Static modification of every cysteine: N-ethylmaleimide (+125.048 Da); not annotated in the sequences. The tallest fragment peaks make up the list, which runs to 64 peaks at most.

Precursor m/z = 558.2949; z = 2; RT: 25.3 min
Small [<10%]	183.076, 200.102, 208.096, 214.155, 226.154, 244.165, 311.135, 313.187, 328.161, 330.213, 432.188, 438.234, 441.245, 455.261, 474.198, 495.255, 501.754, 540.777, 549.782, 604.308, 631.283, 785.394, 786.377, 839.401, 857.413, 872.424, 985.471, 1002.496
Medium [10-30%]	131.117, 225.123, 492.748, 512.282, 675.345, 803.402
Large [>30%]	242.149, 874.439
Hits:
#1 LQAQYGPNPK	very strong
PTMs: none
Elemental formula: C50H78N14O15
Monoisotopic mass: 1114.5771 Da
Precursor mass error: -1.7 ppm
Explained intensity: 85%
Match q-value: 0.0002
Neutral mass: 1114.575 Da
Annotated peaks: 200.102 = int QA | 214.155 = a2 | 225.123 = b2-NH3 | 226.154 = y2-H2O | 242.149 = b2 | 244.165 = y2 | 313.187 = b3 | 328.161 = int QAQ | 432.188 = int YGPN | 438.234 = y4-NH3 | 441.245 = b4 | 455.261 = y4 | 495.255 = y5-NH3 | 501.754 = y9²⁺ | 512.282 = y5 | 549.782 = precursor-NH3²⁺ | 604.308 = b5 | 675.345 = y6 | 786.377 = y7-NH3 | 803.402 = y7 | 857.413 = y8-NH3 | 872.424 = b8 | 874.439 = y8 | 985.471 = y9-NH3 | 1002.496 = y9

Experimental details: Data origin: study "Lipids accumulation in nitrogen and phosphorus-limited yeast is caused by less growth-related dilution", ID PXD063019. Species listed for the study: Yarrowia lipolytica and Rhodotorula toruloides. The sample: strain: IFO0880; material: cells; method: label-free data-dependent acquisition, Orbitrap Fusion Lumos. The proteins underwent trypsin digestion. MS2 fragmentation method: HCD.